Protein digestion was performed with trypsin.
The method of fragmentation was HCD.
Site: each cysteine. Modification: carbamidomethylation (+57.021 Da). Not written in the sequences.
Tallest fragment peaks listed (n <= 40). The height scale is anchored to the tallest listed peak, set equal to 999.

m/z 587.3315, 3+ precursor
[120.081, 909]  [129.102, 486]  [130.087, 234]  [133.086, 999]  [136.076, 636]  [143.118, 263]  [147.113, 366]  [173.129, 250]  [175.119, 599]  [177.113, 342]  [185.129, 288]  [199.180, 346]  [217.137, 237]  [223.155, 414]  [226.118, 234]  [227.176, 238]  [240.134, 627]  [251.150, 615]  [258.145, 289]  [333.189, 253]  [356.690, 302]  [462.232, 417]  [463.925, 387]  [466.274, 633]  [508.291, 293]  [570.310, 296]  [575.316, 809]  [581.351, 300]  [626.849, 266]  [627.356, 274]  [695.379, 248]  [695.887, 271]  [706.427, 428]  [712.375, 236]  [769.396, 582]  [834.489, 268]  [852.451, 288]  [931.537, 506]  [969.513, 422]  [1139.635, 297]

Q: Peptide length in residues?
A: Peptide length = 16 residues.

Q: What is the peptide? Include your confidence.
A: [+43.0058]-TLLHLAVSLGHLESAR
Conf.: 99%

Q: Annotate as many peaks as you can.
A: 175.119 is y1 | 240.134 is b2-H2O | 258.145 is b2 | 333.189 is y3 | 356.690 is y6++ | 462.232 is y4 | 463.925 is y13+++ | 508.291 is b4 | 570.310 is y11++ | 575.316 is y5 | 626.849 is y12++ | 627.356 is y12++ isotope | 695.379 is y13++ | 695.887 is y13++ isotope | 712.375 is y6 | 769.396 is y7 | 969.513 is y9